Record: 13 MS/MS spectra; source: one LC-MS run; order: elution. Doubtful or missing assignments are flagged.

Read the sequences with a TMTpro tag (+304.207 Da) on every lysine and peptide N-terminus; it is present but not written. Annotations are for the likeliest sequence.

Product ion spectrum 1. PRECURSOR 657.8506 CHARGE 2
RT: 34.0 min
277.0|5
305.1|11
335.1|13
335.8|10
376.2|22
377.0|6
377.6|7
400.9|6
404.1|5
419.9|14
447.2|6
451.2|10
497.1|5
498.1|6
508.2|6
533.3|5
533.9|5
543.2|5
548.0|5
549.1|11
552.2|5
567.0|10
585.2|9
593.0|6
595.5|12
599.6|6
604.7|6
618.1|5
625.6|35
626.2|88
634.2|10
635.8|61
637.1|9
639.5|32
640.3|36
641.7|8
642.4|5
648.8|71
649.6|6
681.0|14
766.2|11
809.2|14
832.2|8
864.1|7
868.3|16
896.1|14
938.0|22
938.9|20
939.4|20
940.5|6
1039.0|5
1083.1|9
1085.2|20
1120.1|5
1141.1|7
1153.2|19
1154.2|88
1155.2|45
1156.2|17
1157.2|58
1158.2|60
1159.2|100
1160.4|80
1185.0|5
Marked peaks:
m/z 634.2: y5
m/z 868.3: y7
m/z 939.4: y8
m/z 376.2: b1
m/z 447.2: b2
m/z 681.0: b4
m/z 809.2: b5
m/z 648.8: precursor-H2O 2+
m/z 940.5: y8 13C
Candidate: AASFQETTR (confidence 65%)
Neutral mass: 1313.687 Da

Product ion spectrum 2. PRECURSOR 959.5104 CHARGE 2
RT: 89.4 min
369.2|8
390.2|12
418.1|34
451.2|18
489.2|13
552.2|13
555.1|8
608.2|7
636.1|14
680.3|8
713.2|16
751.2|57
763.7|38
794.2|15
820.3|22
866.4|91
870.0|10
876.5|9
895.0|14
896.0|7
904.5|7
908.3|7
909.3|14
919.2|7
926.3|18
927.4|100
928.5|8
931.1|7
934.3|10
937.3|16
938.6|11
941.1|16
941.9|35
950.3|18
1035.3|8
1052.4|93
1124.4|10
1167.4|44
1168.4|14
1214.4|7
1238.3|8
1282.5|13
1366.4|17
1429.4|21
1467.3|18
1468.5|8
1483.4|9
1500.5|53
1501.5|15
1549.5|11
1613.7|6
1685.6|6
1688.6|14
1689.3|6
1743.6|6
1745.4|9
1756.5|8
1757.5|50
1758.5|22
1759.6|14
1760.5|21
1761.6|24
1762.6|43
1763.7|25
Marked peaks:
m/z 451.2: y1
m/z 552.2: y2
m/z 680.3: y3
m/z 794.2: y4
m/z 908.3: y5
m/z 1052.4: y7
m/z 1167.4: y8
m/z 1282.5: y9
m/z 1429.4: y10
m/z 1500.5: y11
m/z 418.1: b1
m/z 489.2: b2
m/z 636.1: b3
m/z 751.2: b4
m/z 866.4: b5
m/z 1124.4: b8
m/z 1238.3: b9
m/z 1366.4: b10
m/z 1467.3: b11
m/z 1035.3: y7-NH3
m/z 390.2: a1
m/z 608.2: a3
m/z 950.3: precursor-H2O 2+
m/z 1168.4: y8 13C
m/z 1468.5: b11 13C
m/z 1501.5: y11 13C
Candidate: IAFDDGSNNQTK (confidence 99%)
Calculated monoisotopic mass: 1917.0089 Da | Share of listed intensity explained: 49% | Organism: Bacillus phage | Neutral mass: 1917.006 Da

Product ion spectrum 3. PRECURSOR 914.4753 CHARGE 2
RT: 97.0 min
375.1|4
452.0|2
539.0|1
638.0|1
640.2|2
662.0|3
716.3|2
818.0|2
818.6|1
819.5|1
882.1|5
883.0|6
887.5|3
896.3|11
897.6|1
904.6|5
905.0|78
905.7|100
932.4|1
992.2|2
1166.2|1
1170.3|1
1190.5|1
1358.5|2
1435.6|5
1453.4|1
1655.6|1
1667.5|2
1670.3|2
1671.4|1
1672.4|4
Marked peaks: no assignments
Candidate: no peptide assigned
Neutral mass: 1826.936 Da

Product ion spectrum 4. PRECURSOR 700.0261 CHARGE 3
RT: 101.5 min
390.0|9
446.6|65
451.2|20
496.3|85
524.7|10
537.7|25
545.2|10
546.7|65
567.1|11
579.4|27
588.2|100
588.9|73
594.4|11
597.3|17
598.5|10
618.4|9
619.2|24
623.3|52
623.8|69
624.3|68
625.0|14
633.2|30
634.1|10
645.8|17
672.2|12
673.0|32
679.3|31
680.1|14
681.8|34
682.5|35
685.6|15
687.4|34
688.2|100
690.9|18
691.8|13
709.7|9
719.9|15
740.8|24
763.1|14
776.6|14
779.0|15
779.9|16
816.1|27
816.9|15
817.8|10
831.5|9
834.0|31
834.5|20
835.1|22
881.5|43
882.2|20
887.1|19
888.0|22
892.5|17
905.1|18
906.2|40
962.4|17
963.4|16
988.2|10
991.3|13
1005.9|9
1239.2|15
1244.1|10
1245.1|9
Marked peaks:
m/z 619.2: y5
m/z 834.5: y7
m/z 567.1: b2
m/z 892.5: b5
m/z 597.3: b8 2+
m/z 633.2: b9 2+
m/z 962.4: b15 2+
m/z 623.8: b9-H2O 2+
Candidate: M[+15.9949]DIVIVTTANTDEEAR (confidence 90%)
Calculated monoisotopic mass: 2097.0584 Da | Share of listed intensity explained: 12% | Neutral mass: 2097.056 Da

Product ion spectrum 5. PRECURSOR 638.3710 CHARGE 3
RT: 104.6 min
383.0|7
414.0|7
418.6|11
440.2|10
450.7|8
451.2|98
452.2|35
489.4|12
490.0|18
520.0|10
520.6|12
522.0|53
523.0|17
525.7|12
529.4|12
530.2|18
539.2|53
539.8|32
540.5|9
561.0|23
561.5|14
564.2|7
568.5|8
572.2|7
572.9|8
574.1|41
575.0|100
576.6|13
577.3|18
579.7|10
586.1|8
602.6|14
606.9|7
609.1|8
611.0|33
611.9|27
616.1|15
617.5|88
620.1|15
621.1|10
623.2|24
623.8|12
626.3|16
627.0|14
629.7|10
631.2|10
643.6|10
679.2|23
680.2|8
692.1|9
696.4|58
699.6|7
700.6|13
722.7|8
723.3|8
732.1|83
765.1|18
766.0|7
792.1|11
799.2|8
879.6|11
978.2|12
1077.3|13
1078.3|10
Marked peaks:
m/z 451.2: y1
m/z 522.0: y2
m/z 765.1: y4
m/z 383.0: y4 2+
m/z 418.6: y5 2+
m/z 616.1: y9 2+
m/z 626.3: b3
m/z 440.2: b6 2+
m/z 978.2: b7
m/z 1077.3: b8
m/z 539.2: b8 2+
m/z 575.0: b9 2+
m/z 696.4: b11 2+
m/z 732.1: b12 2+
m/z 606.9: y9-H2O 2+
m/z 452.2: y1 13C
m/z 523.0: y2 13C
m/z 766.0: y4 13C
m/z 1078.3: b8 13C
Candidate: SAYGPVVVAQN[+0.9840]AK (confidence 75%); SAYGPVVVAQ[+0.9840]NAK (confidence 5%)
Positional isomers that this scan does not fully resolve.
Neutral mass: 1912.091 Da

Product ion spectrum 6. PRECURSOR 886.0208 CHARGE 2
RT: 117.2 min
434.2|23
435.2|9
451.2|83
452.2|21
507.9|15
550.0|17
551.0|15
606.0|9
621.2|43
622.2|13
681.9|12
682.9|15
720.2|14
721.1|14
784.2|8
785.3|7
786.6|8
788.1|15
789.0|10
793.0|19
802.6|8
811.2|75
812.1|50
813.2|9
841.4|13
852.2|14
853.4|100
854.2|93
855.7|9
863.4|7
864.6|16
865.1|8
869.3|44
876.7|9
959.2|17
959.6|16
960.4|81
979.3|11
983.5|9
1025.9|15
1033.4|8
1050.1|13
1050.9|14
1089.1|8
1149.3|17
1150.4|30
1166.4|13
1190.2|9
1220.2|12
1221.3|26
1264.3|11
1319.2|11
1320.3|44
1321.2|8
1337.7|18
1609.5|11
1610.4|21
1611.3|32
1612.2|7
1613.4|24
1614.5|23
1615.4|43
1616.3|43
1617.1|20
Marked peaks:
m/z 451.2: y1
m/z 550.0: y2
m/z 621.2: y3
m/z 720.2: y4
m/z 959.2: y7
m/z 811.2: b4
m/z 979.3: b6
m/z 1149.3: b8
m/z 793.0: b4-H2O
m/z 1033.4: b7-NH3
m/z 434.2: b1 or y1-NH3
m/z 452.2: y1 13C
m/z 622.2: y3 13C
m/z 812.1: b4 13C
Candidate: EFTEPAAVAVK with an M+1 precursor (confidence 99%)
Calculated monoisotopic mass: 1769.0220 Da | Share of listed intensity explained: 29% | Neutral mass: 1770.027 Da (M+1 peak)

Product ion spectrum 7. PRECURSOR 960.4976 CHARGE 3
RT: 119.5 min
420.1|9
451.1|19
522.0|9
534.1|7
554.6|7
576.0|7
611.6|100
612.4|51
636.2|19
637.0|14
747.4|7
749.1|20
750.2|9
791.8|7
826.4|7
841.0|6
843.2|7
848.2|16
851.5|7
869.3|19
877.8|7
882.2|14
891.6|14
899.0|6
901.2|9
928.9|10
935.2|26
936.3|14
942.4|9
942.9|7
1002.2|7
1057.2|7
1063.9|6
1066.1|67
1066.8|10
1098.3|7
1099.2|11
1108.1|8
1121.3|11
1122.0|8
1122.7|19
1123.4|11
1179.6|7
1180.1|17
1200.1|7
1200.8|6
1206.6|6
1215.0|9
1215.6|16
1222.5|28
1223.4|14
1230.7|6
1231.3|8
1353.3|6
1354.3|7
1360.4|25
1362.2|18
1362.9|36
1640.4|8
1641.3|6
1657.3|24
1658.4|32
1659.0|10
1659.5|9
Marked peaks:
m/z 451.1: y1
m/z 522.0: y2
m/z 636.2: y3
m/z 935.2: y6
m/z 1098.3: y7
m/z 420.1: b1
m/z 576.0: b2
m/z 843.2: b5
m/z 1222.5: b8
m/z 611.6: b8 2+
m/z 891.6: b13 2+
m/z 1066.1: b16 2+
m/z 1122.7: b17 2+
m/z 1179.6: b18 2+
m/z 1215.0: b19 2+
m/z 791.8: y11-H2O 2+
m/z 877.8: y13-H2O 2+
m/z 882.2: b13-H2O 2+
m/z 936.3: y6 13C
m/z 1223.4: b8 13C
Candidate: DRPAVTYN[+0.9840]GQSWTYGELNAK (confidence 85%)
Calculated monoisotopic mass: 2878.4747 Da | Share of listed intensity explained: 43% | Neutral mass: 2878.471 Da

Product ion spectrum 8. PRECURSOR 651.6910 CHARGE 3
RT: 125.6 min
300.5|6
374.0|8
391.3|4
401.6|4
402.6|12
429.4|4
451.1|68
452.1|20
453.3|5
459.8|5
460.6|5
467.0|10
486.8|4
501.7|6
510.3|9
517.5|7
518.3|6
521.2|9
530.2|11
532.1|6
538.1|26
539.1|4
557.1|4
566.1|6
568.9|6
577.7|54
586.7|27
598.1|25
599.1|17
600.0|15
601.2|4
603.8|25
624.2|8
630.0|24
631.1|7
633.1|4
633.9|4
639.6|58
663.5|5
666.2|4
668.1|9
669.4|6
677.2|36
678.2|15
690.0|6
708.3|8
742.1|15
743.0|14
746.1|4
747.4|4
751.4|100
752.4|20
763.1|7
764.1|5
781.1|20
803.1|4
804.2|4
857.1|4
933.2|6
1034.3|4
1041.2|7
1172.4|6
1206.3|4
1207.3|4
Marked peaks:
m/z 451.1: y1
m/z 598.1: y2
m/z 467.0: b6 2+
m/z 517.5: b7 2+
m/z 603.8: b9 2+
m/z 677.2: b10 2+
m/z 668.1: b10-H2O 2+
m/z 452.1: y1 13C
Candidate: ALSLNETDGFM[+15.9949]K with an M+3 precursor (confidence 50%); NLPDIDSIDQSK (confidence 5%)
More than one sequence is compatible with the scan.
Neutral mass: 1952.051 Da (M+3 peak)

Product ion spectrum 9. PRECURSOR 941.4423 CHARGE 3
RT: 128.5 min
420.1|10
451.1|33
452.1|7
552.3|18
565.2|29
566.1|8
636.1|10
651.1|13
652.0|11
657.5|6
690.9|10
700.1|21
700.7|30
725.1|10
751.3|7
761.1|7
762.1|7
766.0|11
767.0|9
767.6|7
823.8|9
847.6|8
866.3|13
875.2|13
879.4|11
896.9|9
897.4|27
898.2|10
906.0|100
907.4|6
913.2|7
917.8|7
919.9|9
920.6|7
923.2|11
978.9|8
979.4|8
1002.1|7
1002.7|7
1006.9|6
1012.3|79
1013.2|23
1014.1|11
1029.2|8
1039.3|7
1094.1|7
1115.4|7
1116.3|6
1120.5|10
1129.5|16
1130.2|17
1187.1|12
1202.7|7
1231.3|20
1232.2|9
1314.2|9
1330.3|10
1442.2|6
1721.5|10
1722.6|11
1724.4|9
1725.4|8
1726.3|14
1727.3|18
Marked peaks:
m/z 451.1: y1
m/z 565.2: y2
m/z 636.1: y3
m/z 751.3: y4
m/z 866.3: y5
m/z 1029.2: y6
m/z 690.9: y9 2+
m/z 906.0: y13 2+
m/z 1231.3: y19 2+
m/z 725.1: b4
m/z 1012.3: b7
m/z 657.5: b10 2+
m/z 823.8: b13 2+
m/z 897.4: b14 2+
m/z 978.9: b15 2+
m/z 1094.1: b17 2+
m/z 1129.5: b18 2+
m/z 923.2: b6-H2O
m/z 1120.5: b18-H2O 2+
m/z 913.2: a6
m/z 452.1: y1 13C
m/z 566.1: y2 13C
m/z 1013.2: b7 13C
Candidate: GVM[+31.9898]TSEAPGFEGM[+15.9949]FYDDANK (confidence 80%)
Neutral mass: 2821.305 Da

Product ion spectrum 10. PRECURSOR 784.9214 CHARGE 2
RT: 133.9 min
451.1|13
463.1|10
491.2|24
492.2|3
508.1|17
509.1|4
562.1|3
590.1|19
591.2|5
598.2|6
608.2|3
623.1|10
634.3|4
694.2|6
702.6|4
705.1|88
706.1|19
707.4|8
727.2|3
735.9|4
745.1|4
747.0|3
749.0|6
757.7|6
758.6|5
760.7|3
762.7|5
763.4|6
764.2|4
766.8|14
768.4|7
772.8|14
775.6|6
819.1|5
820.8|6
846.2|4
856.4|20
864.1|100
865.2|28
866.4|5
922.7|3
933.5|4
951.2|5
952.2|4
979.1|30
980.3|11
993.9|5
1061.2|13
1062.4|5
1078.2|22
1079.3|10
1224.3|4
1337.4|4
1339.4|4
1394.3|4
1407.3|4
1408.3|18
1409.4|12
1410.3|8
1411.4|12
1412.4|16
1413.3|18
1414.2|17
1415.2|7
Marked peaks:
m/z 508.1: y4
m/z 864.1: y8
m/z 979.1: y9
m/z 1078.2: y10
m/z 491.2: b1
m/z 590.1: b2
m/z 705.1: b3
m/z 819.1: b5
m/z 1061.2: b7
m/z 1224.3: b8
m/z 1337.4: b9
m/z 1394.3: b10
m/z 846.2: y8-H2O
m/z 745.1: b4-NH3
m/z 463.1: a1
m/z 562.1: a2
m/z 775.6: precursor-H2O 2+
m/z 492.2: b1 13C
m/z 509.1: y4 13C
m/z 591.2: b2 13C
m/z 706.1: b3 13C
m/z 865.2: y8 13C
m/z 980.3: y9 13C
m/z 1062.4: b7 13C
m/z 1079.3: y10 13C
Candidate: WVN[+0.9840]GGIEYIGR (confidence 99%)
Calculated monoisotopic mass: 1567.8319 Da | Share of listed intensity explained: 59% | Neutral mass: 1567.828 Da

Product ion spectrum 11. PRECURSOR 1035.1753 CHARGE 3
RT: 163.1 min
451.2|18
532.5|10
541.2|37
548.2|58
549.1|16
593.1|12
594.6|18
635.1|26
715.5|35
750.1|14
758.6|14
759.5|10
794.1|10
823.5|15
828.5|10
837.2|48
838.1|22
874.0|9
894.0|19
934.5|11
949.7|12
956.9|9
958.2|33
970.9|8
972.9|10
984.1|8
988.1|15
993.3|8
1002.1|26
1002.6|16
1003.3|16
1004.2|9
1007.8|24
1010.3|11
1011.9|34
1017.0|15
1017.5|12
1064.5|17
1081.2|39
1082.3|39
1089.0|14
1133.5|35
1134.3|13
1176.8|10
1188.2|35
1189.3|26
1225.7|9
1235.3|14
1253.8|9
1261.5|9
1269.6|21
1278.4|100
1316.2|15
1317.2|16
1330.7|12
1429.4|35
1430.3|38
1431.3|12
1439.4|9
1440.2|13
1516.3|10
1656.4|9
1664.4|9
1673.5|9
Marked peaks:
m/z 451.2: y1
m/z 548.2: y2
m/z 635.1: y3
m/z 750.1: y4
m/z 837.2: y5
m/z 984.1: y6
m/z 1081.2: y7
m/z 541.2: y7 2+
m/z 1439.4: y10
m/z 794.1: y11 2+
m/z 1673.5: y12
m/z 894.0: y13 2+
m/z 958.2: y14 2+
m/z 1007.8: y15 2+
m/z 874.0: b4
m/z 988.1: b5
m/z 1188.2: b7
m/z 1429.4: b9
m/z 1516.3: b10
m/z 758.6: b10 2+
m/z 1011.9: b14 2+
m/z 1133.5: b16 2+
m/z 1176.8: b17 2+
m/z 1278.4: b19 2+
m/z 1002.1: b14-H2O 2+
m/z 549.1: y2 13C
m/z 838.1: y5 13C
m/z 1189.3: b7 13C
m/z 1430.3: b9 13C
Candidate: DYYQNTVQLSFDDQPFSDSPK with an M+1 precursor (confidence 85%)
Calculated monoisotopic mass: 3101.5115 Da | Share of listed intensity explained: 62% | Neutral mass: 3102.504 Da (M+1 peak)

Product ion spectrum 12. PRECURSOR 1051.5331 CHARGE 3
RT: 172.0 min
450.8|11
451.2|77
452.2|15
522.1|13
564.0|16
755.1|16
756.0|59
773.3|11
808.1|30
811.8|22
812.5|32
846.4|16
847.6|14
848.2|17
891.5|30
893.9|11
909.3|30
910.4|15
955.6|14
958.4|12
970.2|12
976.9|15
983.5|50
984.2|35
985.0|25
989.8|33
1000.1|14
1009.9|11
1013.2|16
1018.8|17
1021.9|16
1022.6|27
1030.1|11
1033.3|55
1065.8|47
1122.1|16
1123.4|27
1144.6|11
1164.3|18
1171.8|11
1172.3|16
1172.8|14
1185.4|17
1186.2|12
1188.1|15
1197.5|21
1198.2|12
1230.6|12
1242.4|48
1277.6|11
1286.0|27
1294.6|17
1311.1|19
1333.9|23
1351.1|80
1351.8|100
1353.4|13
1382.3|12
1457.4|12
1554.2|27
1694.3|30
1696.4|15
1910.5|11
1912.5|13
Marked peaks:
m/z 451.2: y1
m/z 564.0: y2
m/z 808.1: y4
m/z 909.3: y5
m/z 1022.6: y6
m/z 1185.4: y7
m/z 1242.4: y8
m/z 1457.4: y10
m/z 756.0: b11 2+
m/z 812.5: b12 2+
m/z 848.2: b13 2+
m/z 891.5: b14 2+
m/z 955.6: b15 2+
m/z 983.5: b16 2+
m/z 1065.8: b17 2+
m/z 1122.1: b18 2+
m/z 1294.6: b21 2+
m/z 1351.1: b22 2+
m/z 773.3: b5-NH3
m/z 1172.3: b19 2+ or y18-H2O 2+
m/z 452.2: y1 13C
m/z 910.4: y5 13C
m/z 1186.2: y7 13C
Candidate: ANENGEEVYAELASQGYITDEIK with an M+1 precursor (confidence 90%)
Calculated monoisotopic mass: 3150.5854 Da | Share of listed intensity explained: 46% | Neutral mass: 3151.577 Da (M+1 peak)

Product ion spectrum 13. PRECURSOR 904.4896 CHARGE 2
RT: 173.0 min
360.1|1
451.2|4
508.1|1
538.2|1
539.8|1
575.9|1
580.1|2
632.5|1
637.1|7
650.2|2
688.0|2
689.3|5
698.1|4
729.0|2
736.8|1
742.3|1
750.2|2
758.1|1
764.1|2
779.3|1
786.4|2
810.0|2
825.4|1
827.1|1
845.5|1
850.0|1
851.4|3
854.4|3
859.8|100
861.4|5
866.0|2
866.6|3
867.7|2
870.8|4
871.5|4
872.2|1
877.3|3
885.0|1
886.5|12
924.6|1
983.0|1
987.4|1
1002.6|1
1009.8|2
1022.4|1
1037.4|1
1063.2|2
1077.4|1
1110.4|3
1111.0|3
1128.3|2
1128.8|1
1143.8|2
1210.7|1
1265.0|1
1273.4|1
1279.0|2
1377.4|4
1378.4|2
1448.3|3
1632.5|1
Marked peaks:
m/z 1110.4: y11
m/z 698.1: b3
m/z 1377.4: b9
m/z 1378.4: b9 13C
Candidate: ETYPELNIIAGNVA (confidence 90%)
Calculated monoisotopic mass: 1806.9688 Da | Share of listed intensity explained: 6% | Neutral mass: 1806.965 Da

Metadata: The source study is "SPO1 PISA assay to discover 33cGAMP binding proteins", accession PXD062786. The specimen is from Bacillus phage SPO1. Experimental condition: material: phage-infected cell lysate; extract: soluble protein after heat treatment (PISA); multiplexed conditions: buffer control, 3′3′-cGAMP 200 µM, 3′3′-cGG 200 µM; heat gradient 48–58 °C. Cleaved with trypsin. MS instrument: Orbitrap Eclipse | fragmentation: CID. Fragment m/z values are accurate only to about 0.5.